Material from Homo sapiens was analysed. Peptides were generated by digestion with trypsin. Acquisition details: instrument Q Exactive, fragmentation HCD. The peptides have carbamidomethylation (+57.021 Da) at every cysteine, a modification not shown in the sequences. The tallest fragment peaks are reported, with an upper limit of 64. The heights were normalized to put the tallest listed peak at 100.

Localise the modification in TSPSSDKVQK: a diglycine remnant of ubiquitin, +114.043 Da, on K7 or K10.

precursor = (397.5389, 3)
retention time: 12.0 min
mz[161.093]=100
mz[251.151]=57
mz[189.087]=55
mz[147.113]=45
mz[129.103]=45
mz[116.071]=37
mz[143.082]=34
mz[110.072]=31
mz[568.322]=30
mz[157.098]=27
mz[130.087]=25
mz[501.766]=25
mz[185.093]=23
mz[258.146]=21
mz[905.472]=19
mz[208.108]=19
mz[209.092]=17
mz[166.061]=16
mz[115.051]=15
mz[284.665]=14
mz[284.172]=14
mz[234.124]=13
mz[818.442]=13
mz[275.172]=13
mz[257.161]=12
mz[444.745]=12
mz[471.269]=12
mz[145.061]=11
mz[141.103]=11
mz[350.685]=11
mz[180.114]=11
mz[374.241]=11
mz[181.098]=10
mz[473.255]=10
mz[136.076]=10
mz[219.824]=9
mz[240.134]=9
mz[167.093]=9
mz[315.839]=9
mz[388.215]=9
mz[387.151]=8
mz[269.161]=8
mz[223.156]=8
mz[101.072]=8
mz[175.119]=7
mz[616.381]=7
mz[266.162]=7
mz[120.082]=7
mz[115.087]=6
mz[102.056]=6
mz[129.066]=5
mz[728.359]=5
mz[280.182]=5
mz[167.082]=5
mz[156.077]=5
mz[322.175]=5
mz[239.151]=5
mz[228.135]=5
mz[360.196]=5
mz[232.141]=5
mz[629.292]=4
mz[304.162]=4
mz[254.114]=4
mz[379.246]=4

Answer: K7 (TSPSSDK[GG]VQK). Ion(s) y1 at 147.113, y2 at 275.172 and y3 at 374.241: match for K7, no match for K10.

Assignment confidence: 0.99
What each peak is: 101.07 imm. Q, 129.10 y1-H2O, 130.09 y1-NH3, 147.11 y1, 161.09 a2, 189.09 b2, 257.16 y2-H2O, 258.15 a3, 275.17 y2, 374.24 y3, 387.15 int PSSD, 501.77 y8(2+), 616.38 y4, 629.29 int PSSDK[GG], 728.36 int PSSDK[GG]V, 818.44 y6, 905.47 y7